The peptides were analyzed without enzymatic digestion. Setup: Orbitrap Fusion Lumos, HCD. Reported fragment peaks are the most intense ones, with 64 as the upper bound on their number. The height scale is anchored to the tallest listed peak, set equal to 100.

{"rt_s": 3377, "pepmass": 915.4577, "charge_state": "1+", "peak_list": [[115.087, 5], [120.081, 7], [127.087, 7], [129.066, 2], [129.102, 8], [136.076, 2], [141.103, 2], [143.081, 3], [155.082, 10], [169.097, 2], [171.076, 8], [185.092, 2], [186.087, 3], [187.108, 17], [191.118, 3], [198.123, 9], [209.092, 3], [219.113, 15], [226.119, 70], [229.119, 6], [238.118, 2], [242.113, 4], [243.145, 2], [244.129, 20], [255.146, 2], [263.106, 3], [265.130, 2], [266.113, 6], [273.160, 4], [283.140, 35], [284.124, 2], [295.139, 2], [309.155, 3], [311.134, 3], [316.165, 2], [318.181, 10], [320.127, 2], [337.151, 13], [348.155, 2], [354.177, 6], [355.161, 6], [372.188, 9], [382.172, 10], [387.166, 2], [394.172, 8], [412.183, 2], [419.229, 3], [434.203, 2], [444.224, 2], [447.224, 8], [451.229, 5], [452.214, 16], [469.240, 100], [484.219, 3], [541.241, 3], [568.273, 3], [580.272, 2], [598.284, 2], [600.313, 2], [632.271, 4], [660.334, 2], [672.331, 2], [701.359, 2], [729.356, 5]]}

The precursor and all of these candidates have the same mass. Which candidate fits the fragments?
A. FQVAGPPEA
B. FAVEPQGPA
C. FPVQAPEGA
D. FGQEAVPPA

B, sequence FAVEPQGPA. A count of matched b and y ions gives 1 for A, 10 for B, 0 for C and 2 for D.

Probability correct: 0.99
Marked peaks: 469.240 = y5 | 226.119 = y3-H2O | 283.140 = PQG internal | 244.129 = y3 | 187.108 = y2 | 452.214 = y5-NH3 | 219.113 = b2 | 155.082 = GP internal | 318.181 = b3 | 372.188 = y4 | 447.224 = b4 | 127.087 = GP-CO internal | 120.081 = imm(F) | 354.177 = y4-H2O | 229.119 = VE internal | 355.161 = y4-NH3 | 729.356 = b7 | 191.118 = a2 | 419.229 = a4 | 186.087 = QG internal | 598.284 = y6 | 580.272 = y6-H2O | 672.331 = b6 | 169.097 = y2-H2O | 701.359 = a7 | 412.183 = EPQG internal